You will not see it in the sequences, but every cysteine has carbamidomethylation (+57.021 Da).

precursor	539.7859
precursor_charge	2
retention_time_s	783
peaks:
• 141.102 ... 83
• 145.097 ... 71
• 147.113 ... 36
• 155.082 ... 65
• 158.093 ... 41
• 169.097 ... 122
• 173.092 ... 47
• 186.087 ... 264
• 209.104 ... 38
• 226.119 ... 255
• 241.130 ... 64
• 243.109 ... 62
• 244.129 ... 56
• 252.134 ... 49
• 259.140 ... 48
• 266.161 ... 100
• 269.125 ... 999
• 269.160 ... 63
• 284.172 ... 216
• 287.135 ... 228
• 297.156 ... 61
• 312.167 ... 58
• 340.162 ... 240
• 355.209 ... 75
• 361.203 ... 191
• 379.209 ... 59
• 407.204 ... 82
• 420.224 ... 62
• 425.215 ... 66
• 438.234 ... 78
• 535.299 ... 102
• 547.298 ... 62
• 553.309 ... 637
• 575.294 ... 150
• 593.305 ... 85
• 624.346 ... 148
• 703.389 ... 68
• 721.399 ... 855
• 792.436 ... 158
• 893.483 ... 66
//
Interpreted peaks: 141.102 [int. AP-CO], 145.097 [int. AT-CO], 147.113 [y1], 155.082 [int. AT-H2O], 158.093 [a2], 169.097 [int. AP], 173.092 [int. AT], 186.087 [b2], 209.104 [int. AH], 226.119 [int. ATA-H2O], 244.129 [int. ATA], 259.140 [a3], 266.161 [y2-H2O], 269.125 [b3-H2O], 284.172 [y2], 287.135 [b3], 340.162 [b4-H2O], 355.209 [y3], 361.203 [y7++], 407.204 [int. PTAH], 438.234 [int. PAPTA], 535.299 [y5-H2O], 553.309 [y5], 575.294 [int. PAPTAH], 624.346 [y6], 703.389 [y7-H2O], 721.399 [y7], 792.436 [y8], 893.483 [y9]
Candidate: [Carbamyl]-AATAPAPTAHK
Reliability: very high, 99%
Elemental formula: C46H75N15O15; From protein: Histone H1.10 (H1-10, Q92522); Location: 133-143; Taxon: Homo sapiens

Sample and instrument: Species of origin: Homo sapiens. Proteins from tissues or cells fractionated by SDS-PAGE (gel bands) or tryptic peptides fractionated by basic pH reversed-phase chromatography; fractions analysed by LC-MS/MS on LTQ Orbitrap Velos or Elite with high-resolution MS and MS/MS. Experimental condition: clinical group: histologically normal; time: adult; material: CD4+ T cells; extract: basic reversed-phase peptide fractionation; method: basic reversed-phase fractionation, LTQ Orbitrap Elite; fraction: 08. Fragmented using HCD.